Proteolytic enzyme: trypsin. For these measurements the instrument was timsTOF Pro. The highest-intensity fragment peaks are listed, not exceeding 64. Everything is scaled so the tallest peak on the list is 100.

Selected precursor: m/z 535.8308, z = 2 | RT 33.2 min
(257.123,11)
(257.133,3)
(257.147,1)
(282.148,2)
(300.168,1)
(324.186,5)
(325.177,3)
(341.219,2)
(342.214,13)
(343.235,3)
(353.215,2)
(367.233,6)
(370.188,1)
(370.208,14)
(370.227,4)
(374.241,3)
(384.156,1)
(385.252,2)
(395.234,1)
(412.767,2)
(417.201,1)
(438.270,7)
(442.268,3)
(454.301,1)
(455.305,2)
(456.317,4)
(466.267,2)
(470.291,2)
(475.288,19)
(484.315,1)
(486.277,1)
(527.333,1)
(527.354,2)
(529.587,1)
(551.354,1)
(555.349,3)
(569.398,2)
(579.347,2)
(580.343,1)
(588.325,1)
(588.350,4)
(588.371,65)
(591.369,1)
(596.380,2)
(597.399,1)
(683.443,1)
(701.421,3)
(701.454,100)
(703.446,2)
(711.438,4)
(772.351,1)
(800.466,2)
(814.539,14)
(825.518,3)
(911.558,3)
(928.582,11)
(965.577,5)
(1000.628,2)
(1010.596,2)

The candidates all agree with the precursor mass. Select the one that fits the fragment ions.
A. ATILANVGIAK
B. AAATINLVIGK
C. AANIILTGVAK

C. Totals of matched b and y ions: 1 for A, 1 for B and 9 for C.

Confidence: very strong, 99%
Assignments: 257.123 is b3+, 341.219 is int. NII, 342.214 is a4+, 370.208 is b4+, 374.241 is y4+, 454.301 is int. NIIL, 466.267 is b5-NH3+, 475.288 is y5+, 579.347 is b6-NH3+, 588.371 is y6+, 596.380 is b6+, 683.443 is y7-H2O+, 701.454 is y7+, 814.539 is y8+, 911.558 is y9-NH3+, 928.582 is y9+